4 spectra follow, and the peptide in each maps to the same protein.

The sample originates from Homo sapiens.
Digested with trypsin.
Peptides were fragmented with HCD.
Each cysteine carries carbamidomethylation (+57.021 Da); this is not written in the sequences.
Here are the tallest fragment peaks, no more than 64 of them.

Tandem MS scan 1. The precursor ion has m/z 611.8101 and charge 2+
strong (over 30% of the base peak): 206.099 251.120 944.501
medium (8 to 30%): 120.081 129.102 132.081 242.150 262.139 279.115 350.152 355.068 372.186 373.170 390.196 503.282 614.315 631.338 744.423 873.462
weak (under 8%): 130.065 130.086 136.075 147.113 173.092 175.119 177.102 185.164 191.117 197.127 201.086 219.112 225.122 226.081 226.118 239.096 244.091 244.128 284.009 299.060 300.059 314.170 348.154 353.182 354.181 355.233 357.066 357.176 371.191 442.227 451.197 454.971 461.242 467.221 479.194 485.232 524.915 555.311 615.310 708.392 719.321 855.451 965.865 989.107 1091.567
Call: MFAEIQIQDK
Probability: 99%
Competing matches: none close
Explained peaks:
| m/z | ion |
|---|---|
| 120.081 | F immonium |
| 129.102 | y1-H2O |
| 130.086 | y1-NH3 |
| 147.113 | y1 |
| 173.092 | AE-CO internal |
| 191.117 | FA-CO internal |
| 201.086 | AE internal |
| 219.112 | FA internal |
| 242.150 | IQ internal |
| 244.091 | QD internal |
| 244.128 | y2-H2O |
| 251.120 | a2 |
| 262.139 | y2 |
| 279.115 | b2 |
| 314.170 | AEI internal |
| 348.154 | FAE internal |
| 350.152 | b3 |
| 353.182 | EIQ-H2O internal |
| 355.233 | IQI internal |
| 357.176 | IQD internal |
| 371.191 | EIQ internal |
| 372.186 | y3-H2O |
| 373.170 | y3-NH3 |
| 390.196 | y3 |
| 442.227 | AEIQ internal |
| 451.197 | a4 |
| 479.194 | b4 |
| 485.232 | QIQD internal |
| 503.282 | y4 |
| 614.315 | y5-NH3 |
| 631.338 | y5 |
| 744.423 | y6 |
| 855.451 | y7-H2O |
| 873.462 | y7 |
| 944.501 | y8 |
| 1091.567 | y9 |

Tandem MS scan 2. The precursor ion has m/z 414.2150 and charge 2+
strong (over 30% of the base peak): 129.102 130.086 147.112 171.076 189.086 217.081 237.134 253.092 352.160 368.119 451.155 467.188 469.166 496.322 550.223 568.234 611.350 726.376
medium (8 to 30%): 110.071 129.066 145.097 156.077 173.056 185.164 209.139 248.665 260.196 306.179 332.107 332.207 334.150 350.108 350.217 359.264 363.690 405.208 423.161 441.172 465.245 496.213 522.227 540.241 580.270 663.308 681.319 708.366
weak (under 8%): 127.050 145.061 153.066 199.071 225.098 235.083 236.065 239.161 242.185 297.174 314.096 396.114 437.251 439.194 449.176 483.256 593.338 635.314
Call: TDDHVIK
Probability: 99%
Competing matches: none close
Explained peaks:
| m/z | ion |
|---|---|
| 110.071 | H immonium |
| 129.102 | y1-H2O |
| 130.086 | y1-NH3 |
| 147.112 | y1 |
| 189.086 | a2 |
| 199.071 | b2-H2O |
| 209.139 | HV-CO internal |
| 217.081 | b2 |
| 225.098 | DH-CO internal |
| 237.134 | HV internal |
| 242.185 | y2-H2O |
| 248.665 | y4^2+ |
| 253.092 | DH internal |
| 260.196 | y2 |
| 297.174 | y5-H2O^2+ |
| 306.179 | y5^2+ |
| 314.096 | b3-H2O |
| 332.107 | b3 |
| 350.217 | HVI internal |
| 352.160 | DHV internal |
| 359.264 | y3 |
| 363.690 | y6^2+ |
| 368.119 | DDH internal |
| 405.208 | precursor-H2O^2+ |
| 441.172 | a4 |
| 451.155 | b4-H2O |
| 465.245 | DHVI internal |
| 467.188 | DDHV internal |
| 469.166 | b4 |
| 496.322 | y4 |
| 540.241 | a5 |
| 550.223 | b5-H2O |
| 568.234 | b5 |
| 593.338 | y5-H2O |
| 611.350 | y5 |
| 663.308 | b6-H2O |
| 681.319 | b6 |
| 708.366 | y6-H2O |
| 726.376 | y6 |

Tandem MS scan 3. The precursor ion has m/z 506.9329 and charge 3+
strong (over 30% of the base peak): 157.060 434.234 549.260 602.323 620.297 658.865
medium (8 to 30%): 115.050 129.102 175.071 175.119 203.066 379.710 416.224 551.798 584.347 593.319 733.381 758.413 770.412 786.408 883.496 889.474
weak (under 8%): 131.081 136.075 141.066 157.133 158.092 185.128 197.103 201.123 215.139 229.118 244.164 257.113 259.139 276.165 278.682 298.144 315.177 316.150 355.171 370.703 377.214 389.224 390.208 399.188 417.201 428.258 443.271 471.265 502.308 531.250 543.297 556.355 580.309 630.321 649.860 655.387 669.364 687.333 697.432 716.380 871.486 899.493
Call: SDITGRGVLADGTTR
Probability: 99%
Competing matches: none close
Explained peaks:
| m/z | ion |
|---|---|
| 157.133 | LA-CO internal |
| 158.092 | y1-NH3 |
| 175.071 | a2 |
| 175.119 | y1 |
| 185.128 | LA internal |
| 201.123 | DI-CO internal |
| 203.066 | b2 |
| 215.139 | IT internal |
| 229.118 | DI internal |
| 259.139 | y2-NH3 |
| 276.165 | y2 |
| 315.177 | TGR internal |
| 316.150 | b3 |
| 377.214 | y3 |
| 399.188 | b4-H2O |
| 416.224 | y4-H2O |
| 417.201 | b4 |
| 428.258 | ITGR internal |
| 434.234 | y4 |
| 531.250 | y5-H2O |
| 549.260 | y5 |
| 551.798 | y11^2+ |
| 593.319 | y12-H2O^2+ |
| 602.323 | y12^2+ |
| 620.297 | y6 |
| 630.321 | b6 |
| 649.860 | y13-H2O^2+ |
| 658.865 | y13^2+ |
| 687.333 | b7 |
| 716.380 | y14^2+ |
| 733.381 | y7 |
| 758.413 | a8 |
| 786.408 | b8 |
| 889.474 | y9 |
| 899.493 | b9 |

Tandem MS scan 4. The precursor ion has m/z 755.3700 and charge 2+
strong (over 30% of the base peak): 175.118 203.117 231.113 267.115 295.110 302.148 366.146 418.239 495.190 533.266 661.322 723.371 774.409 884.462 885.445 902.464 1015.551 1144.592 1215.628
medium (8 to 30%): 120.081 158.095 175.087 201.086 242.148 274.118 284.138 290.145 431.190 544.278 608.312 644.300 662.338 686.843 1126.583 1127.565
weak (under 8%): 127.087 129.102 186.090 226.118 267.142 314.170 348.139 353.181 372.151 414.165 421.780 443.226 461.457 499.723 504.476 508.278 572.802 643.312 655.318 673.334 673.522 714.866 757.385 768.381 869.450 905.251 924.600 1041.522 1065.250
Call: M(ox)FAEIQIQDKDR
Probability: 99%
Competing matches: none close
Explained peaks:
| m/z | ion |
|---|---|
| 120.081 | F immonium |
| 175.118 | y1 |
| 201.086 | AE internal |
| 231.113 | b2-CH4SO |
| 242.148 | IQ internal |
| 267.115 | a2 |
| 290.145 | y2 |
| 295.110 | b2 |
| 302.148 | b3-CH4SO |
| 314.170 | AEI internal |
| 348.139 | b3-H2O |
| 366.146 | b3 |
| 418.239 | y3 |
| 431.190 | b4-CH4SO |
| 443.226 | y7-NH3^2+ |
| 495.190 | b4 |
| 508.278 | y8^2+ |
| 533.266 | y4 |
| 544.278 | b5-CH4SO |
| 572.802 | y9^2+ |
| 608.312 | y10^2+ |
| 643.312 | y5-H2O |
| 644.300 | y5-NH3 |
| 661.322 | y5 |
| 673.334 | y11-NH3^2+ |
| 723.371 | precursor-CH4SO^2+ |
| 757.385 | y6-NH3 |
| 774.409 | y6 |
| 884.462 | y7-H2O |
| 885.445 | y7-NH3 |
| 902.464 | y7 |
| 1015.551 | y8 |
| 1126.583 | y9-H2O |
| 1127.565 | y9-NH3 |
| 1144.592 | y9 |
| 1215.628 | y10 |

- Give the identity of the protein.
  All-trans-retinol dehydrogenase [NAD(+)] ADH7 (ADH7, P40394).

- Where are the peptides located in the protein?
  MFAEIQIQDK (1-10), MFAEIQIQDKDR (1-12), TDDHVIK (61-67), SDITGRGVLADGTTR (127-141).

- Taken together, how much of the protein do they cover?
  A total of 34 of 386 residues (9%).